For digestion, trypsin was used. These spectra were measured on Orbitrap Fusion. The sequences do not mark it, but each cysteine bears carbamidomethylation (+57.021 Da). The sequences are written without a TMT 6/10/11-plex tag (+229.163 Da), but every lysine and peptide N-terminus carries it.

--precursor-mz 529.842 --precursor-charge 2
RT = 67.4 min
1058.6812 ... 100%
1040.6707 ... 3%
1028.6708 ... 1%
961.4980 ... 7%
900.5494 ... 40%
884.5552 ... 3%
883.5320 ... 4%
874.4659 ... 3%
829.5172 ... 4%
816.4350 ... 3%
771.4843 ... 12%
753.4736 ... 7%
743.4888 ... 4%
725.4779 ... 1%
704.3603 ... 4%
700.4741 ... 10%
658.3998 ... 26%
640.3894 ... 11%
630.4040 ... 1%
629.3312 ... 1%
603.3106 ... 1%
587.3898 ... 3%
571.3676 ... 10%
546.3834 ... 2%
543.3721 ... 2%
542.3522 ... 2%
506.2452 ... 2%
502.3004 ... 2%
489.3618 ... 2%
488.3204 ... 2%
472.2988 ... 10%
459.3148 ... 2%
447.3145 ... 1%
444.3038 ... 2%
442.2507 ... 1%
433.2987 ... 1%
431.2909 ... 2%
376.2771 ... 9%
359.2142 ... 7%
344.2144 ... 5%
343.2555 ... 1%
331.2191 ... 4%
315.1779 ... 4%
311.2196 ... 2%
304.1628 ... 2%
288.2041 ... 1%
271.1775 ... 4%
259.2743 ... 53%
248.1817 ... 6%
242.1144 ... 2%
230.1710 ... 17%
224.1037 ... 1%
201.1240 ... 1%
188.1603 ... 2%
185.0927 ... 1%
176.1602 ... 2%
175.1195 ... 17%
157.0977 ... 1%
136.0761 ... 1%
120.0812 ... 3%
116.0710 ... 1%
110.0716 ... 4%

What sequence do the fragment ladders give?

The 2+ precursor ion, m/z 529.842, has neutral mass 1057.669 Da.

Here is the y series, read from the C-terminus and starting from water plus a proton (19.018):
y1 175.1195: +156.1017 = R
y2 288.2041: +113.0846 = L/I
y4 488.3204: +200.1163 = a gap, perhaps L/I + S, or T + V
y5 587.3898: +99.0694 = V
y6 700.4741: +113.0843 = L/I
From the final y ion to the full peptide (MH+): 358.20 = E with the terminal +229.16

We read the b series from the N-terminus, starting from a proton (1.007):
b1 359.2142: +358.2069 = E with the terminal +229.16
b2 472.2988: +113.0846 = L/I
b3 571.3676: +99.0688 = V
b4 658.3998: +87.0322 = S
b5 771.4843: +113.0845 = L/I
From the last b ion up to MH+ less water: 269.18 = a gap, perhaps L/I + R

The peptide ELVSLLR is the match, with a theoretical mass of 1057.670 Da. Telling L from I takes more than these masses.

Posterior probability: 0.99
Interpreted peaks: y1 = 175.12, y2 = 288.20, y4 = 488.32, y5 = 587.39, y6 = 700.47, b1 = 359.21, b2 = 472.30, b3 = 571.37, b4 = 658.40, b5 = 771.48, y2-NH3 = 271.18, b4-H2O = 640.39, b5-H2O = 753.47, a1 = 331.22, a2 = 444.30, a3 = 543.37, a4 = 630.40, a5 = 743.49, precursor = 1058.68, cleaved tag = 230.17